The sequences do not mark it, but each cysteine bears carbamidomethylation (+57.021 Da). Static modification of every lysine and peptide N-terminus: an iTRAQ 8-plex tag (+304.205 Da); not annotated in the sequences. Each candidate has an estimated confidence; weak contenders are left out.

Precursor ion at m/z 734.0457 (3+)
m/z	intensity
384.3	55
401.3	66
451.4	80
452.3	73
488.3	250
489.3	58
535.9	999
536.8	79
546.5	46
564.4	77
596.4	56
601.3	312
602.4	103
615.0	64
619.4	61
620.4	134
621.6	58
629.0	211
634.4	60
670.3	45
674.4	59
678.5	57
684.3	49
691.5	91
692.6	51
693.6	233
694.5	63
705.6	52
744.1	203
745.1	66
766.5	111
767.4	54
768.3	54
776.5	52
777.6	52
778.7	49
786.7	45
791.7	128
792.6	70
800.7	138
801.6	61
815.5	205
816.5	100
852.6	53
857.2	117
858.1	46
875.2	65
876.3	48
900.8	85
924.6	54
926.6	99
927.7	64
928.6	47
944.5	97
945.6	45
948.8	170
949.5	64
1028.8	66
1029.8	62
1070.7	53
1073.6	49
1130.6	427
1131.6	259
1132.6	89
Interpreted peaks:
y3 +PER 401.3
y4 +S 488.3
y5 +L 601.3
y7 +TL 815.5
y8 +E 944.5
y9 +E 1073.6
y10 +G 1130.6
b6 1070.7
b6^2 535.9
b8^2 +GE 629.0
b9^2 +E 693.6
b10^2 +T 744.1
b11^2 +L 800.7
b12^2 +L 857.2
b13^2 +S 900.8
y3-NH3 384.3
y8-H2O 926.6
b3-NH3 678.5
y4 iso1 489.3
y5 iso1 602.4
y7 iso1 816.5
y8-H2O iso1 927.7
y8 iso1 945.6
y10 iso1 1131.6
Sequence: FRSPYDGEETLLSPER (99%)
Molecular formula: C90[13C]7H150N25[15N]O32; Calculated monoisotopic mass: 2199.1115 Da; Error: +1.7 ppm; Protein match: Queuine tRNA-ribosyltransferase catalytic subunit 1 (Qtrt1, Q4QR99); Position in protein: 127-142; Residues whose order the peaks leave open: F1-D6, P14-R16

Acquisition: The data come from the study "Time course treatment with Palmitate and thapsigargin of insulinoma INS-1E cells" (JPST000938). Species of origin: Rattus rattus. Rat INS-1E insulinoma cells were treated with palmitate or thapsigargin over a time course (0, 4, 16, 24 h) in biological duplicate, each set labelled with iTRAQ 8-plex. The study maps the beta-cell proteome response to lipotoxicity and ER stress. Sample details: material: INS-1E insulinoma cells; strain: INS-1E. The peptides come from proteins digested with trypsin. For these measurements the instrument was LTQ Orbitrap Velos and fragmentation was done by CID. MS2 resolution: low (0.5 m/z tolerance).